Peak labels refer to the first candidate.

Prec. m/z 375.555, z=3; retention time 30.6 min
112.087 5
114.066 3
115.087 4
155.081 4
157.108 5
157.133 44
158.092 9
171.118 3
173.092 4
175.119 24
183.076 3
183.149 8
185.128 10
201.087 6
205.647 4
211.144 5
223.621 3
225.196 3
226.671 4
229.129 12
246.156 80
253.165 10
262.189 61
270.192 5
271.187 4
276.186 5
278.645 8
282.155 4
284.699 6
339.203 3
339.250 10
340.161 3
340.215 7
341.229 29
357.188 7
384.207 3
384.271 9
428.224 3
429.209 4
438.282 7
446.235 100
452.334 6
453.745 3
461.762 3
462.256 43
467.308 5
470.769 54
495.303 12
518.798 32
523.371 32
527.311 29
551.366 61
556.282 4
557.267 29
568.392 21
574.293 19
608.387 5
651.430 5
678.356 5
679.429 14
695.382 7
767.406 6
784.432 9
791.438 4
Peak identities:
175.12 → y1
246.16 → y2
446.24 → y4
223.62 → y4 2+
574.29 → y5
784.43 → y7
470.77 → y8 2+
527.31 → y9 2+
185.13 → b2
341.23 → b3
171.12 → b3 2+
438.28 → b4
551.37 → b5
276.19 → b5 2+
679.43 → b6
340.22 → b6 2+
157.11 → y1-H2O
158.09 → y1-NH3
229.13 → y2-NH3
357.19 → y3-H2O
428.22 → y4-H2O
429.21 → y4-NH3
556.28 → y5-H2O
557.27 → y5-NH3
278.65 → y5-H2O 2+
767.41 → y7-NH3
384.21 → y7-NH3 2+
461.76 → y8-H2O 2+
462.26 → y8-NH3 2+
518.80 → y9-NH3 2+
157.13 → a2
523.37 → a5
651.43 → a6
173.09 → int. AE-CO
183.08 → int. AE-H2O
183.15 → int. PL-CO
201.09 → int. AE
211.14 → int. PL
270.19 → int. LR
339.20 → int. PLQ
495.30 → int. RPLQ
112.09 → R-NH3 immonium
ID: ALRPLQAEAR (near certain, 99%)
PTMs: none | Formula: C48H85N17O14 | Explained intensity: 80% | Source protein: Syncoilin (SYNC, Q9H7C4) | Location: 374-383 | Neutral mass: 1123.643 Da | Order taken from the database: A7-E8

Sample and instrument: Material from Homo sapiens was analysed. Method used for fragmentation: HCD.